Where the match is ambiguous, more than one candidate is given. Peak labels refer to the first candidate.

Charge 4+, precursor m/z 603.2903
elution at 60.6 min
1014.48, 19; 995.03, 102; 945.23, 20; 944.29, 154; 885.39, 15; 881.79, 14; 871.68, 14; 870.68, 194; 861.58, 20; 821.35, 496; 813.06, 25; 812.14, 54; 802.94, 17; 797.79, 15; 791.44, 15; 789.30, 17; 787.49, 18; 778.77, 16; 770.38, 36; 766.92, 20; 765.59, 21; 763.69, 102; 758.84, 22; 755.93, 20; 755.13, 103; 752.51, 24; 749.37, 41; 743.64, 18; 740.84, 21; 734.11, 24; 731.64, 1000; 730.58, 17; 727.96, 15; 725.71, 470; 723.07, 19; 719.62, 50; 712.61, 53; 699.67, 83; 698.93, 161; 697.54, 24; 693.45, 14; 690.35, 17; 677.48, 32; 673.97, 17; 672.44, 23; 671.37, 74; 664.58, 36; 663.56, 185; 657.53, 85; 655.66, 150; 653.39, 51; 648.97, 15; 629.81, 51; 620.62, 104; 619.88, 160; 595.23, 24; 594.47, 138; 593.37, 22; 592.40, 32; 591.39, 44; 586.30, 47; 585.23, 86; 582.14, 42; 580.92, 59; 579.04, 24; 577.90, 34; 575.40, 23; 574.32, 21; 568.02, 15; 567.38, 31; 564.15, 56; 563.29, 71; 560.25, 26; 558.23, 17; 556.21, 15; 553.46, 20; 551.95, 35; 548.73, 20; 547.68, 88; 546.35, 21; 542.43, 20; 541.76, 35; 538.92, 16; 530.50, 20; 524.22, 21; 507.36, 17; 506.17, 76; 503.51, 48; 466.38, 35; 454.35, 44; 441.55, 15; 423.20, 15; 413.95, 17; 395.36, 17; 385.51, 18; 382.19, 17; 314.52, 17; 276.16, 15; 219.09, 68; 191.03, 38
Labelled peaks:
y10^2+: 619.88
y11^2+: 655.66
y12^2+: 698.93
y13^2+: 763.69
y14^2+: 821.35
y14^3+: 547.68
y15^2+: 870.68
y16^2+: 944.29
y17^3+: 663.56
y19^3+: 731.64
b2: 219.09
b5: 524.22
b6: 671.37
b7: 770.38
y17-H2O^3+: 657.53
a2: 191.03
y19-H2O^3+ or y19-NH3^3+: 725.71
y20^3+ or y13-NH3^2+: 755.13
b6 M+1: 672.44
Rank 1: FAGFTFVDESAIDEHVNNNRK (very high, 99%)
Modified residues: none; Monoisotopic mass: 2409.1349 Da; Share of listed intensity explained: 59%; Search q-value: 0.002; Protein match: Serine/threonine-protein kinase SCH9 (SCH9, P11792); Position in protein: 733-753; Precursor neutral mass: 2409.132 Da; Residues the ladder does not order: F1-A2, G3-F4, I12-K21

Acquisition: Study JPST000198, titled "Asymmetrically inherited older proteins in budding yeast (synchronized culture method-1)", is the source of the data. Sample organism: Saccharomyces cerevisiae. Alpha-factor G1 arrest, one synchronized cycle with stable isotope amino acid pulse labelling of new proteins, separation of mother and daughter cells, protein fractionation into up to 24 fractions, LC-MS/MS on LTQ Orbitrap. Conditions of this sample: material: daughter cells; treatment: alpha-factor synchronization; time: one cell cycle after G1 release; fraction: fraction 6. The protein sample was treated with trypsin for digestion. The measurements were made on LTQ Orbitrap. Fragment m/z values are accurate only to about 0.5.